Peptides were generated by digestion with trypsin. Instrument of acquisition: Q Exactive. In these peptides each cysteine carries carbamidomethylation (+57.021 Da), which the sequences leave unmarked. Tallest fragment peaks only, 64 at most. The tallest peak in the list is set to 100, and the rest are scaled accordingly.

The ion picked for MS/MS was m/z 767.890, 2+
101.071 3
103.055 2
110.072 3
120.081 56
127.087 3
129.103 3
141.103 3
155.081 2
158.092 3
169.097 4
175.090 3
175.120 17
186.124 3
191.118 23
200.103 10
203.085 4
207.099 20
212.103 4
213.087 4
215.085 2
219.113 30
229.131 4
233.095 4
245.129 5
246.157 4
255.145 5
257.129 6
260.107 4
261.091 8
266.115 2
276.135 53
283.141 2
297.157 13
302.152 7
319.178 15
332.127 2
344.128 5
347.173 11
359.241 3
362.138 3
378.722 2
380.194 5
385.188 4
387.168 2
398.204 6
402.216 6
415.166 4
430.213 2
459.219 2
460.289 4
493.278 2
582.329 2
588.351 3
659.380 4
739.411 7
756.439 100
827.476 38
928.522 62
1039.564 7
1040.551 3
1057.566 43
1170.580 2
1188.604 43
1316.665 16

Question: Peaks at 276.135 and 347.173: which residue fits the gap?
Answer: The gap is 71.038, which matches alanine (A), residue mass 71.037.

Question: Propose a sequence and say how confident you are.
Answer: FAGAMETAPAQTLAR - almost certain, 99%

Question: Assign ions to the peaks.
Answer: imm. Q = 101.071, imm. F = 120.081, int AP-CO = 141.103, y1-NH3 = 158.092, int AP = 169.097, int AM-CO = 175.090, y1 = 175.120, a2 = 191.118, int AQ = 200.103, int AM = 203.085, b2 = 219.113, y2-NH3 = 229.131, int ME-CO = 233.095, y2 = 246.157, int GAM = 260.107, int ME = 261.091, b3 = 276.135, int PAQ = 297.157, a4 = 319.178, int AME = 332.127, int MET-H2O = 344.128, b4 = 347.173, y3 = 359.241, int MET = 362.138, y7++ = 378.722, int PAQT = 398.204, y4 = 460.289, int PAQTLA = 582.329, y5 = 588.351, y6 = 659.380, y7-NH3 = 739.411, y7 = 756.439, y8 = 827.476, y9 = 928.522, y10-H2O = 1039.564, y10 = 1057.566, y11 = 1188.604, y13 = 1316.665

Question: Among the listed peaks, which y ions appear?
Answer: y1, y2, y3, y4, y5, y6, y7, y8, y9, y10, y11 and y13.

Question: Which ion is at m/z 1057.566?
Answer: The peak at m/z 1057.566 is assigned to y10, which represents the last 10 residues (ETAPAQTLAR), charge 1+.